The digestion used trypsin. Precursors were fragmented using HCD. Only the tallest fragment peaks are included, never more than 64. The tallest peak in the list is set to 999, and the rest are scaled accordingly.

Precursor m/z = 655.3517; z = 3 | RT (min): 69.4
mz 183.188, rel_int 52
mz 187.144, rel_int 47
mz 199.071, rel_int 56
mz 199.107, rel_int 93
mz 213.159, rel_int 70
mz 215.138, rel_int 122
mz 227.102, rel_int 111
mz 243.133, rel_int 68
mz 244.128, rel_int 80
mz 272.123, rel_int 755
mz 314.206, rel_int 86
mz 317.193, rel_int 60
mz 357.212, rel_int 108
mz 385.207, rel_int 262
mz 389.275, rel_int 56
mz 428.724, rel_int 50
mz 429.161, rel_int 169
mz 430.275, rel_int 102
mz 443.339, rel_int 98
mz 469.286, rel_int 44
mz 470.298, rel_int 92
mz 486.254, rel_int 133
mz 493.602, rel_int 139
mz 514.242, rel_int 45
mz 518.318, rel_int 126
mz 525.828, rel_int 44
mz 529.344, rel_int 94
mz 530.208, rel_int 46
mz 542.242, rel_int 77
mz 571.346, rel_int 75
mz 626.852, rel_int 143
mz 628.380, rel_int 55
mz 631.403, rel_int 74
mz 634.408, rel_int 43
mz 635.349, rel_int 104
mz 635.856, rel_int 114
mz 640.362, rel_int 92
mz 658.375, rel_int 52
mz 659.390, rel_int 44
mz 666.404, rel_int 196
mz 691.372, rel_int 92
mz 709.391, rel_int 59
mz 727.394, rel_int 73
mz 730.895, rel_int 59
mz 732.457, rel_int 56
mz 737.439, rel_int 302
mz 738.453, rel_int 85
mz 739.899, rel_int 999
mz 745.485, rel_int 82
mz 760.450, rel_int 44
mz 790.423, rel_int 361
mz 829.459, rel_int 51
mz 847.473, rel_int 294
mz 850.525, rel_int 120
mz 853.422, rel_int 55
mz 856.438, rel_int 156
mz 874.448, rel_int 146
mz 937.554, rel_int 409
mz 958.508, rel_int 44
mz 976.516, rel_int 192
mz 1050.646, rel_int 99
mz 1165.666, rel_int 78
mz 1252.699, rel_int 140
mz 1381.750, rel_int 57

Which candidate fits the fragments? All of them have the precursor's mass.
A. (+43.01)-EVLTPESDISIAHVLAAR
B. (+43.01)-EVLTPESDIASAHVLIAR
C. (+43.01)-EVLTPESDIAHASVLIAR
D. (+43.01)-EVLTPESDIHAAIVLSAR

Best fit: A

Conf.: confident, 99%
Fragment ions: y3 317.193 | y4 430.275 | y5 529.344 | y6 666.404 | y7 737.439 | y8 850.525 | y9 937.554 | y9 2+ 469.286 | y10 1050.646 | y10 2+ 525.828 | y11 1165.666 | y12 1252.699 | y12 2+ 626.852 | y13 1381.750 | y13 2+ 691.372 | y14 2+ 739.899 | y15 2+ 790.423 | b2 272.123 | b3 385.207 | b4 486.254 | y14-H2O 2+ 730.895 | a2 244.128 | a3 357.212 | int(LT-CO) 187.144 | int(TP) 199.107 | int(VL) 213.159 | int(LT) 215.138 | int(PE) 227.102 | int(VLT) 314.206 | int(PESD) 429.161 | int(PESDI) 542.242